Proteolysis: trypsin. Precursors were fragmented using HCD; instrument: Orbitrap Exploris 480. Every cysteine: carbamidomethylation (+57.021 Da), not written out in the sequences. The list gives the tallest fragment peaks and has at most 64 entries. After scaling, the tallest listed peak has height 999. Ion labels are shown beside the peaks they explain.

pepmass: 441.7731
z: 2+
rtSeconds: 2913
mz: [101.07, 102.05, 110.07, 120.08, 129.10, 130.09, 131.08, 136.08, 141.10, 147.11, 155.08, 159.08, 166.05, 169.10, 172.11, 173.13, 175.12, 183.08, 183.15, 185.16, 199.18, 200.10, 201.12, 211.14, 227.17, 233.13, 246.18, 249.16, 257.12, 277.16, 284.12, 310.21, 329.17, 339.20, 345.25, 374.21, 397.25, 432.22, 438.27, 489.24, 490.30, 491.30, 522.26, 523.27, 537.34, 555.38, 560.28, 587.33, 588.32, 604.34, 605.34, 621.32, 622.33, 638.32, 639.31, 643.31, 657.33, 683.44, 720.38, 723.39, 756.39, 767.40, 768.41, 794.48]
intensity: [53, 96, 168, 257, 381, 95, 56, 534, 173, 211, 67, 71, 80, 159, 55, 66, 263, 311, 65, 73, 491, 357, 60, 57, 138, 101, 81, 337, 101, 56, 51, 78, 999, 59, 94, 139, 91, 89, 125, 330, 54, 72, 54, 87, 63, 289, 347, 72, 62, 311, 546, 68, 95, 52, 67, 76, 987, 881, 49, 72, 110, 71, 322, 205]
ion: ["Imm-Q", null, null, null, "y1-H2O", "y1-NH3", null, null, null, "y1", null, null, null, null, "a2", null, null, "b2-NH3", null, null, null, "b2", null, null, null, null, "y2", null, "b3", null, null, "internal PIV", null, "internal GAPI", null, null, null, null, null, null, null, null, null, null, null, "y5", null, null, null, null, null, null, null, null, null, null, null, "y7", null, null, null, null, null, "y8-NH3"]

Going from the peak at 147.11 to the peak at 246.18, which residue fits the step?
The spacing comes out at 99.07. That corresponds to valine (V), residue mass 99.07.

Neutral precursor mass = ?
881.532 Da, which is the difference m/z − 1.00728 multiplied by 2.

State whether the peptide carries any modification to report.
Modifications to report: none.

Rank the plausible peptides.
AQGAPIVVK
Match confidence: secure, 99%

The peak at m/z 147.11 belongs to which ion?
m/z 147.11: y1, the last residue (K), charge 1+.

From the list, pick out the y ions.
y1, y2, y5 and y7.

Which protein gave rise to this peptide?
Phosphoribosylamine--glycine ligase (purD, Q1MKR0, Rhizobium johnstonii), residues 135 to 143; the same sequence is also encoded elsewhere (other genes: 1).

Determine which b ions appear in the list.
b2 and b3.